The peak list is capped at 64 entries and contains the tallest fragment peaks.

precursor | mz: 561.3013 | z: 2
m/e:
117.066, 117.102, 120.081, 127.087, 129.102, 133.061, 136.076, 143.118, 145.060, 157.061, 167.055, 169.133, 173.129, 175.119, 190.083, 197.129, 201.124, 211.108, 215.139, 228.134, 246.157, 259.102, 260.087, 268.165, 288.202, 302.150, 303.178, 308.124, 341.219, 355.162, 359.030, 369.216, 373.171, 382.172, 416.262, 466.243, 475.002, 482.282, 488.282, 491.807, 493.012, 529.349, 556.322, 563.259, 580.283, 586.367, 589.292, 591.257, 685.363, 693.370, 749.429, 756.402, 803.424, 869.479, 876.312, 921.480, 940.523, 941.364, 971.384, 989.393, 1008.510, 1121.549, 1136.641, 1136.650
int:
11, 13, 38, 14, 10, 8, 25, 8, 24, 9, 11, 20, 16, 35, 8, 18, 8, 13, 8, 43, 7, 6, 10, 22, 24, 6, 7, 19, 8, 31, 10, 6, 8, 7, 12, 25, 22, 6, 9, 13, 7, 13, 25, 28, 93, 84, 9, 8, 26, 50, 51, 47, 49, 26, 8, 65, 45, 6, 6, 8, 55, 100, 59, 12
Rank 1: LSD(+57.02)YGLQLR
How sure: 90%
Theoretical neutral mass: 1120.5877 Da
Intensity explained: 29%
Cleavages seen: 8 of 8
Protein: Small ribosomal subunit protein uS4 (rpsD, O52759)
Position in protein: 48-56
Organism: Pseudomonas aeruginosa
Precursor neutral mass: 1120.588 Da
Fragment assignments: 136.076 imm(Y) | 173.129 a2 | 175.119 y1 | 201.124 b2 | 288.202 y2 | 355.162 b3-H2O | 373.171 b3 | 416.262 y3 | 529.349 y4 | 586.367 y5 | 749.429 y6 | 921.480 y7 | 1008.510 y8

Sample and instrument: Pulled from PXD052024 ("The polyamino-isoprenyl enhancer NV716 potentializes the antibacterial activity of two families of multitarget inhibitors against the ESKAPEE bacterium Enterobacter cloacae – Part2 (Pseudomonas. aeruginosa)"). Biological source: Pseudomonas aeruginosa BWHPSA046. Proteins were proteolysed with trypsin. Data were collected on Q Exactive Plus. Processing: isotope clusters collapsed and converted to charge 1; other peaks left as measured.